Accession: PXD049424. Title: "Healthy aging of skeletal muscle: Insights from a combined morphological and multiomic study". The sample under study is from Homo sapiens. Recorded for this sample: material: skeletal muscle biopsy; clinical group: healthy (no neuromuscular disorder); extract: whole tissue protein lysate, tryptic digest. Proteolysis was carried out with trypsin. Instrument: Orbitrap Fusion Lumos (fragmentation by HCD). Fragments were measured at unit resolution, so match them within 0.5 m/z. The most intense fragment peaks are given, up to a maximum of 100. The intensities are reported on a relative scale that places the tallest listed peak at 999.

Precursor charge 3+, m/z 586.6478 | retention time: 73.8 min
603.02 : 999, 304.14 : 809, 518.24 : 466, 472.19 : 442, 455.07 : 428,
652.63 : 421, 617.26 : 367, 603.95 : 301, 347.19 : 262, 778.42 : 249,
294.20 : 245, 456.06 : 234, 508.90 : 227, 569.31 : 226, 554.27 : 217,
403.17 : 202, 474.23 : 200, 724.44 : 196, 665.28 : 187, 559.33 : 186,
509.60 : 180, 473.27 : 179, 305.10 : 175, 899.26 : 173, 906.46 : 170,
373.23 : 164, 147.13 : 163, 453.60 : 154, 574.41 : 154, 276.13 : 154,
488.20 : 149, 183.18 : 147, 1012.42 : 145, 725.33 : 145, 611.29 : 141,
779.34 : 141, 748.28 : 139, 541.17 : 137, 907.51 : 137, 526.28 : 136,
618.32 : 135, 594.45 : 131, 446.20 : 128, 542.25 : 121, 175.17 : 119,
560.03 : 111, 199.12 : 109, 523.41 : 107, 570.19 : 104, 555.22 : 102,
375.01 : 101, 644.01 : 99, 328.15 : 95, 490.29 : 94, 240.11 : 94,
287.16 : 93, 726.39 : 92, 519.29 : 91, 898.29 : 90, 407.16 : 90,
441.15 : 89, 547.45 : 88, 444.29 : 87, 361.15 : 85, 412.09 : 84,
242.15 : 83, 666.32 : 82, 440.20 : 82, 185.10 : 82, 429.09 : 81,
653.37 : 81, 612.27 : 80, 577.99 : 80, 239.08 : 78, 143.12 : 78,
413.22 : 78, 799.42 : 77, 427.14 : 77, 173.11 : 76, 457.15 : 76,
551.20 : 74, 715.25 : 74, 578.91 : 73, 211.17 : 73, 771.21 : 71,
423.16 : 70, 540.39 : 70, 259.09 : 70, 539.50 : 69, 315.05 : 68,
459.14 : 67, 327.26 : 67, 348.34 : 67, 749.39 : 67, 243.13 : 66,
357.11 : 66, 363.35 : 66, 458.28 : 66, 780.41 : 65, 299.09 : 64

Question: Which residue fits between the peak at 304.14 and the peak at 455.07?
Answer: The observed gap, 150.93, agrees with the residue mass of cysteine (C) with trioxidation, 150.99.

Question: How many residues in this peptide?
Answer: 14 residues in total.

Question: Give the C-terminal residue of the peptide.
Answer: It is lysine (K).

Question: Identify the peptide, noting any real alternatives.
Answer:
* RFC(+47.98)VGLQKIEEIFK - fairly confident

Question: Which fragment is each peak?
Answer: y1 (147.13) | y2 (294.20) | y3 (407.16) | y5 (665.28) | y6 (778.42) | y7 (906.46) | y8++ (518.24) | y9++ (574.41) | y10++ (603.02) | y11++ (652.63) | b2 (304.14) | b3 (455.07) | b4 (554.27) | b5 (611.29) | b9++ (547.45) | b2-NH3 (287.16) | a2 or y2-H2O (276.13) | b4 13C (555.22) | y5 13C (666.32) | y6 13C (779.34)

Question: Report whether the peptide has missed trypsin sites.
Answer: 2 missed, following R1 and K8.

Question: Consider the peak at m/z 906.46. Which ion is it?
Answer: What appears at m/z 906.46 is y7, namely the last 7 residues (KIEEIFK), charge 1+.